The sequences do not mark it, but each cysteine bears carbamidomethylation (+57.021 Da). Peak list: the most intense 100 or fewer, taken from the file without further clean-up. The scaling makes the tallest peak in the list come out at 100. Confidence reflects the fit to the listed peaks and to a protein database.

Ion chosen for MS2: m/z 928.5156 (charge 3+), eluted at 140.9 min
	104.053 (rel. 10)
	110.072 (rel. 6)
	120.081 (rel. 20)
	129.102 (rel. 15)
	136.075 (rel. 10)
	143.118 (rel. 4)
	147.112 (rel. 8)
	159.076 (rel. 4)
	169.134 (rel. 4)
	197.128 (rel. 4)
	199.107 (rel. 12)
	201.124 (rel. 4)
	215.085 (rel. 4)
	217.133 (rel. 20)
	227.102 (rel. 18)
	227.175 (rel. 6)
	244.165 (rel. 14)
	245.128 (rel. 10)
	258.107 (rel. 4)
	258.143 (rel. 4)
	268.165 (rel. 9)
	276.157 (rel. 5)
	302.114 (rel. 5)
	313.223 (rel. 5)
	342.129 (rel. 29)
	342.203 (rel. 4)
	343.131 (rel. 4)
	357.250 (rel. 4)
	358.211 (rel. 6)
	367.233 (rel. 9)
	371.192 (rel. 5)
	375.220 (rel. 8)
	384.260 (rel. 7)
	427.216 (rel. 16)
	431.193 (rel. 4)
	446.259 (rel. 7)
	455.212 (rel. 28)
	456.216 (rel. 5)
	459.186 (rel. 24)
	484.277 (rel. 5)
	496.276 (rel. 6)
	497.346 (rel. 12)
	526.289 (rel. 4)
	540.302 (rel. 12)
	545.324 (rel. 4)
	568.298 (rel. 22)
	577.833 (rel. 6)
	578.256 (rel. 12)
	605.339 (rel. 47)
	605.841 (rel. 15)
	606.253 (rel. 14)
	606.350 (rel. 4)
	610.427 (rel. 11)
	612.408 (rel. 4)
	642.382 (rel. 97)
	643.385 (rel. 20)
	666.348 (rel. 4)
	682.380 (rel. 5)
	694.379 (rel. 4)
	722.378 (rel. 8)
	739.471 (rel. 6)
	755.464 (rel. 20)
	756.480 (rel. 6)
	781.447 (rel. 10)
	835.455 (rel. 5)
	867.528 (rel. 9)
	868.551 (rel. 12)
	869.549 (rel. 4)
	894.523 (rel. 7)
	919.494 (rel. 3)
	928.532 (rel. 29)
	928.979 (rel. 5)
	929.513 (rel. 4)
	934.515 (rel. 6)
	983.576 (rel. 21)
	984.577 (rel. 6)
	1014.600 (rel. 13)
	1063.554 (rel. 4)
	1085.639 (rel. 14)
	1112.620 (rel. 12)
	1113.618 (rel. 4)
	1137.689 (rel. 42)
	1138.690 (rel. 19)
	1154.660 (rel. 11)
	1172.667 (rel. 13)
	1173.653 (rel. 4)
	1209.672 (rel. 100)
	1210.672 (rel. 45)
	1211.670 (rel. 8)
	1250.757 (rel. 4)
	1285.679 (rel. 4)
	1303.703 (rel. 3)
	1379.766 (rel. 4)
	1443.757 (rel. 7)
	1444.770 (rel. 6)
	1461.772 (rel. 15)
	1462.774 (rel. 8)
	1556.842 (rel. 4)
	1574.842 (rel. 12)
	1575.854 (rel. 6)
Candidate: KAIALLEQFASMTGIPEDIIPVAVEK - 99%
PTMs: none
Formula: C127H211N29O38S
Monoisotopic mass: 2782.5191 Da
Mass error: +2.1 ppm
Intensity explained: 71%
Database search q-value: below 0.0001
From protein: Carboxylesterase 1F (Ces1f, Q91WU0)
Position in protein: 375-400
Residues the ladder does not order: K1-I3
Fragment assignments: y11 (1209.672) | y6 (642.382) | y11²⁺ (605.339) | y11 iso1 (1210.672) | internal-PED (342.129) | internal-IPED (455.212) | internal-PEDII (568.298) | y9 (983.576) | imm(F) (120.081) | y7 (755.464) | y6 iso1 (643.385) | internal-PE (227.102) | y11²⁺ iso1 (605.841) | b14 (1461.772) | y1-H2O (129.102) | b10 (1085.639) | b9 (1014.600) | b11 (1172.667) | y8 (868.551) | b5 (497.346) | y10 (1112.620) | internal-PE-CO (199.107) | b15 (1574.842) | b11-H2O (1154.660) | b6 (610.427) | imm(M) (104.053) | internal-GIP (268.165) | b4-NH3 (367.233) | b8 (867.528) | y11 iso2 (1211.670) | b14-H2O²⁺ (722.378) | y3 (375.220) | b14 iso1 (1462.774) | y1 (147.112) | y4 (446.259) | b14-H2O (1443.757) | b4 (384.260) | b7 (739.471) | internal-PVAVE (496.276) | b15 iso1 (1575.854) | b11-H2O²⁺ (577.833) | b14-H2O iso1 (1444.770) | internal-LL (227.175) | y9 iso1 (984.577) | b3 (313.223) | internal-LLEQ (484.277) | y2 (276.157) | internal-IPED iso1 (456.216) | internal-LEQ (371.192) | internal-PV (197.128) | internal-PV-CO (169.134) | b15-H2O (1556.842) | y13 (1379.766) | internal-EQ (258.107) | internal-AS (159.076) | internal-PED iso1 (343.131) | y5 (545.324) | y2-H2O (258.143) | y10 iso1 (1113.618) | y8 iso1 (869.549) | internal-DII (342.203) | b12-H2O (1285.679) | b12 (1303.703)

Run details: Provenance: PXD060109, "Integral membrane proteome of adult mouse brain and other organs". This sample is of Mus musculus origin. Conditions of this sample: genotype: wild type; material: kidney; extract: integral membrane fraction (carbonate-extracted); time: adult. The proteins had been digested by trypsin.